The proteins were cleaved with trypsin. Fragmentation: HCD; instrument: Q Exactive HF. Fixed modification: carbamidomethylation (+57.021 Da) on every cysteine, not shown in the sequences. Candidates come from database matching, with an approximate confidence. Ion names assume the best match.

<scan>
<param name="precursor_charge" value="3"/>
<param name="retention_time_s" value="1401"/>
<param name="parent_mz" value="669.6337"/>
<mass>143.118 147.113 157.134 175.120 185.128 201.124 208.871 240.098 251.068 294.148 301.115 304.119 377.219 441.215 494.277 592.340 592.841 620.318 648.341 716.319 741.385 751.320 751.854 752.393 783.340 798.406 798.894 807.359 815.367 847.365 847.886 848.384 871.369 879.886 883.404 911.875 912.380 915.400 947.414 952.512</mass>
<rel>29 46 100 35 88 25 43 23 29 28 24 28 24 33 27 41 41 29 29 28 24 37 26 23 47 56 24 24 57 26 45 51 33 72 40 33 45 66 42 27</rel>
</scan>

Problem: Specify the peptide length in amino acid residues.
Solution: The peptide is 16 residues long.

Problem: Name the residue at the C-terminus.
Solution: Lysine [K].

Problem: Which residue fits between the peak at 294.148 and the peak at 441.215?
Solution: The spacing comes out at 147.067. That corresponds to phenylalanine (F), residue mass 147.068.

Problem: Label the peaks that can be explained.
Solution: {"y(1)": 147.113, "a(2)": 157.134, "b(2)": 185.128, "y(2)": 294.148, "y(3)-CH4SO": 377.219, "y(3)": 441.215, "y(12)++": 783.340, "b(7)": 798.406, "y(13)-CH4SO++": 815.367, "y(13)++": 847.365, "b(14)-H2O++": 848.384, "y(14)-CH4SO++": 879.886, "y(14)++": 911.875, "y(14)++ M+1": 912.380, "y(15)-CH4SO++": 915.400, "y(15)++": 947.414}

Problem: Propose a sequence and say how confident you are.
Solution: LAEQAERYEEM(+15.99)AEFM(+15.99)K
Match confidence: 0.99
Runners-up: none

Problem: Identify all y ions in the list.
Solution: y1, y2, y3, y12, y13, y14 and y15.

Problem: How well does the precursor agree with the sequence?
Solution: Expected m/z 669.6327; deviation +1.6 ppm.